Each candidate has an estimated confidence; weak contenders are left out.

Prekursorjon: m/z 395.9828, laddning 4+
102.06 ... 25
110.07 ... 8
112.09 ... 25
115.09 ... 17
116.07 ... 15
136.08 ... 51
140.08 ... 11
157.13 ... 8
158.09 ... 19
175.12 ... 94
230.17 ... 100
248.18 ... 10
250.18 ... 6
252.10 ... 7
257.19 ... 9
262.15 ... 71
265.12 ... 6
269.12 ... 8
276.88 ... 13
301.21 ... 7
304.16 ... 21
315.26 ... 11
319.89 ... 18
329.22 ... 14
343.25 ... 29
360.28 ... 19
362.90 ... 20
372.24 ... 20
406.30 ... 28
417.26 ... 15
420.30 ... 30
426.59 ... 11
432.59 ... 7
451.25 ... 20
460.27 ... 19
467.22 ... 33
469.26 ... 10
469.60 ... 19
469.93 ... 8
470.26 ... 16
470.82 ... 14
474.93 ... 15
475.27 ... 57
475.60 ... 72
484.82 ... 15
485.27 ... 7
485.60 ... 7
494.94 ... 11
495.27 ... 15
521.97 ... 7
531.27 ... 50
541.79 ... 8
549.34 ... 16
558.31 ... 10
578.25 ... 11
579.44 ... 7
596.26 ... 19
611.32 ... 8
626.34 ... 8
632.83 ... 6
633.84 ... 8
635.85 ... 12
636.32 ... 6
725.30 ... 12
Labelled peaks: {"whole tag": 230.17, "y1+": 175.12, "imm. Y": 136.08, "y3+": 467.22, "b3-NH3++": 420.30, "b1+": 343.25, "imm. R-NH3": 112.09, "imm. E": 102.06, "y2+": 304.16, "b5+++": 372.24, "b7+++": 469.60, "y4+": 596.26, "y1-NH3+": 158.09, "b5-NH3++": 549.34, "b4-NH3++": 484.82, "b4+++": 329.22, "y5+": 725.30, "y4-H2O+": 578.25, "b6+++": 426.59, "a1+": 315.26, "y6++": 541.79, "y7-NH3++": 611.32, "b2++": 250.18}
Candidates, best first:
  [TMT6plex]-IRK[TMT6plex]EEYER: 99%
Modified residues: a TMT 6/10/11-plex tag on the N-terminus and a TMT 6/10/11-plex tag on K3 | Chemical formula: C64[13C]8H119N17[15N]2O20 | Bond coverage: 7 of 7 | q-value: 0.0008 | Observed mass: 1579.902 Da

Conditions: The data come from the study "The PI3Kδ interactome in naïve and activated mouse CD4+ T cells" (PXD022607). This one is from Mus musculus. Conditions of this sample: material: CD4+ T cell blasts; extract: streptavidin affinity purification; mixed: p110δ-AviTag vs control pull-down, unstimulated vs TCR-stimulated. Protease: trypsin. Measured on Q Exactive Plus (HCD).